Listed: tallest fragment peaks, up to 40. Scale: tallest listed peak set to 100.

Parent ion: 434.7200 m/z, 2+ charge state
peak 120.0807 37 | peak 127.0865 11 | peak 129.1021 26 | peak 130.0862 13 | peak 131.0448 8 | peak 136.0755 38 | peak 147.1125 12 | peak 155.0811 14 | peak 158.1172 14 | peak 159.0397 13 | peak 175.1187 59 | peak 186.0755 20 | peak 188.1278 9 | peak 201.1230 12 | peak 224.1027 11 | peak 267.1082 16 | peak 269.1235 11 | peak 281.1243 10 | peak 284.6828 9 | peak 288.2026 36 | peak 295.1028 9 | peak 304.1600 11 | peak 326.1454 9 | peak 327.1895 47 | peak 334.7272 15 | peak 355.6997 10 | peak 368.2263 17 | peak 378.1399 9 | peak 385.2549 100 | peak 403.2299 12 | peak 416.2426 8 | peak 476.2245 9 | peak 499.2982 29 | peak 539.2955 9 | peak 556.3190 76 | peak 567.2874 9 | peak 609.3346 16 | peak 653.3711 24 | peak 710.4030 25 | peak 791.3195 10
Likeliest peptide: [+43.0058]-DGPGNPLR
Confidence: 90%
PTMs: carbamylation on the N-terminus
Theoretical neutral mass: 867.4199 Da
Precursor error: +6.4 ppm
Backbone bonds with an ion: 7 of 7
Protein's organism: Homo sapiens
Assigned peaks: 127.0865 is GP-CO internal; 131.0448 is a1; 155.0811 is GP internal; 159.0397 is b1; 175.1187 is y1; 269.1235 is PGN internal; 288.2026 is y2; 295.1028 is b3-H2O; 326.1454 is GPGN internal; 327.1895 is y6²⁺; 355.6997 is y7²⁺; 368.2263 is y3-NH3; 385.2549 is y3; 499.2982 is y4; 539.2955 is y5-NH3; 556.3190 is y5; 653.3711 is y6

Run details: Sample from Homo sapiens. Experimental condition: run type: fraction series; strain: HEK293; material: cells; dose: 250 µg peptide; fraction: 01. Proteolytic enzyme: trypsin. Dissociation method: HCD.